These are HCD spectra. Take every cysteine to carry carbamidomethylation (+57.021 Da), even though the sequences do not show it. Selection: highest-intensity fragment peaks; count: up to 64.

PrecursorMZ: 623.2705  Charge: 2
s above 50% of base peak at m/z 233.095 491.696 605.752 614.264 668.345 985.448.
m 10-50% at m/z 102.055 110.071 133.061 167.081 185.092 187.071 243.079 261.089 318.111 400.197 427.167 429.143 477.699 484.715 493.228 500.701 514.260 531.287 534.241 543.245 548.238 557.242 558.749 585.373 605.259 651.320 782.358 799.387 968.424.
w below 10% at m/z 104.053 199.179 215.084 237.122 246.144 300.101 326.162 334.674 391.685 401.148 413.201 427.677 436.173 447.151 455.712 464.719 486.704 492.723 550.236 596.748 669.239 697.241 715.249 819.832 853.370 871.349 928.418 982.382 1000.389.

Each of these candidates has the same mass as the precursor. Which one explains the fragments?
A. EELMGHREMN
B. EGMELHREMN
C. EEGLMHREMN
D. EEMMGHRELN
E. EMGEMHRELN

E = EMGEMHRELN. Matched b and y ions per candidate: 3 for A, 10 for B, 3 for C, 12 for D and 20 for E.

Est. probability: 99%
Fragment annotation: 614.26 -> precursor-H2O^2+; 233.10 -> a2; 491.70 -> b8-H2O^2+; 985.45 -> y8; 668.35 -> y5; 187.07 -> int. GE; 493.23 -> y8^2+; 799.39 -> y6; 548.24 -> b9-H2O^2+; 531.29 -> y4; 558.75 -> y9^2+; 500.70 -> b8^2+; 557.24 -> b9^2+; 968.42 -> y8-NH3; 133.06 -> y1; 243.08 -> b2-H2O; 484.72 -> y8-NH3^2+; 651.32 -> y5-NH3; 102.06 -> a1; 400.20 -> y6^2+; 261.09 -> b2; 782.36 -> y6-NH3; 429.14 -> b4-H2O; 318.11 -> b3; 110.07 -> imm. H; 514.26 -> y4-NH3; 104.05 -> imm. M; 300.10 -> b3-H2O; 550.24 -> y9-NH3^2+; 391.69 -> y6-NH3^2+; 982.38 -> b8-H2O; 928.42 -> y7; 464.72 -> y7^2+; 334.67 -> y5^2+; 697.24 -> b6-H2O; 246.14 -> y2; 871.35 -> b7; 447.15 -> b4; 455.71 -> y7-H2O^2+; 715.25 -> b6; 1000.39 -> b8; 326.16 -> y5-NH3^2+